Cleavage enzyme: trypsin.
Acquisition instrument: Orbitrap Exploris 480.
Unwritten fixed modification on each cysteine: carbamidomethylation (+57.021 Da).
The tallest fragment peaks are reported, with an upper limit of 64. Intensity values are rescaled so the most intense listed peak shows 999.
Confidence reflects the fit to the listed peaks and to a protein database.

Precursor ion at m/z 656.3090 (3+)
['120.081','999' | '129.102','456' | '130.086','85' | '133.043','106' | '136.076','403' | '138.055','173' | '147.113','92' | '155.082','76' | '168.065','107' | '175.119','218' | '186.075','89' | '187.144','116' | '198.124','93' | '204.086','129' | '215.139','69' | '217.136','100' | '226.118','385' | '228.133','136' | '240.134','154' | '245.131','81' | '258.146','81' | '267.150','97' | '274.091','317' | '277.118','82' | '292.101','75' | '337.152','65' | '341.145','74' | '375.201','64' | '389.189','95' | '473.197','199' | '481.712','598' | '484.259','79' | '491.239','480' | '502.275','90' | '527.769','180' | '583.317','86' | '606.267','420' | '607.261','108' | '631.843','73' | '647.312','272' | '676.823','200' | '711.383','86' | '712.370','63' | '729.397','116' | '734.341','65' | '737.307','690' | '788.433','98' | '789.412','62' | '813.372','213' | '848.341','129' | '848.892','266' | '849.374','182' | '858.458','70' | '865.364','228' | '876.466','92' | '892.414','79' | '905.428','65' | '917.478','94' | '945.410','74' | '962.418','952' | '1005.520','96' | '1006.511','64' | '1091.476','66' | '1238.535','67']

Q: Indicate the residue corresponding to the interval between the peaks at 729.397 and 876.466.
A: Difference 147.069, in line with phenylalanine (F) (residue mass 147.068).

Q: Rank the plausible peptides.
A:
1. EKMIVQFEPQMDGCVR: 99%

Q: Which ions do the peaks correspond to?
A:
* 120.08 = immonium F
* 133.04 = immonium C(cam)
* 175.12 = y1+
* 198.12 = internal PQ-CO
* 217.14 = internal MI-CO
* 226.12 = internal PQ
* 228.13 = internal VQ
* 240.13 = b2-H2O+
* 245.13 = internal MI
* 258.15 = b2+
* 277.12 = internal FE
* 375.20 = internal VQF
* 389.19 = b3+
* 473.20 = y8-NH3++
* 481.71 = y8++
* 484.26 = b4-H2O+
* 491.24 = y4+
* 502.28 = b4+
* 606.27 = y5+
* 711.38 = b6-H2O+
* 712.37 = b6-NH3+
* 729.40 = b6+
* 737.31 = y6+
* 848.34 = y7-NH3+
* 858.46 = b7-H2O+
* 865.36 = y7+
* 876.47 = b7+
* 962.42 = y8+
* 1005.52 = b8+
* 1091.48 = y9+
* 1238.54 = y10+

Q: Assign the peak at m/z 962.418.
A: The m/z 962.418 peak is y8+, meaning the last 8 residues (PQMDGCVR), charge 1+.

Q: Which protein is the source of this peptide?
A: Sex hormone-binding globulin (shbg, Q5MNV9), residues 179 to 194.

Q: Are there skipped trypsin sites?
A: The chain stayed uncut after K2, which makes 1.

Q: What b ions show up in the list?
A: b2, b3, b4, b6, b7 and b8.